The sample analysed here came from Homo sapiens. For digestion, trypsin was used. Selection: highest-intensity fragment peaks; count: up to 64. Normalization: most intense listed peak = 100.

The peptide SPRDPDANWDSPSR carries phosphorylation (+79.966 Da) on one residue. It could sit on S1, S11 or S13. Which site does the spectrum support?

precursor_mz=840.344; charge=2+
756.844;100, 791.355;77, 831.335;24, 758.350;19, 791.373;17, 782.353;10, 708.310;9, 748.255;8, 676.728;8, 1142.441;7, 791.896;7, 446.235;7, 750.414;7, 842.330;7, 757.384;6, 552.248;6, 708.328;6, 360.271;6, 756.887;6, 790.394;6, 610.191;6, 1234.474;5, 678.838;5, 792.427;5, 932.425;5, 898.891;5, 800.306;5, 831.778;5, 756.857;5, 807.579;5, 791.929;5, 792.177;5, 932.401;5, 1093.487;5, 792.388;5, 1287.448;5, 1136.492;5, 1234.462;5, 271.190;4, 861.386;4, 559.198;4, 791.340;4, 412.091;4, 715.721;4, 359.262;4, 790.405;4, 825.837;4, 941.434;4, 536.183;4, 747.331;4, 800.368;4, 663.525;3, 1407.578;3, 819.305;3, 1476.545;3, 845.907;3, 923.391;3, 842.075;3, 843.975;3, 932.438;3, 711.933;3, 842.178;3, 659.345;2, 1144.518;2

The modification lies on S1, hence S(ph)PRDPDANWDSPSR. S1 accounts for y12++ at 708.310, b6 at 748.255 and y13++ at 756.844, which S11 cannot do. The fragment evidence, y12++ at 708.310, b6 at 748.255 and y13++ at 756.844, agrees with S1 but not with S13.

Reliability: 99%
Peak labels:
y4 446.235
y6 747.331
y7 861.386
y8 932.425
y10 1144.518
y12++ 708.310
y13++ 756.844
b4 536.183
b6 748.255
b7 819.305
b10 1234.462
b10-H3PO4 1136.492
b13-H3PO4 1407.578
prec-H3PO4++ 791.355
prec-H2O++ 831.335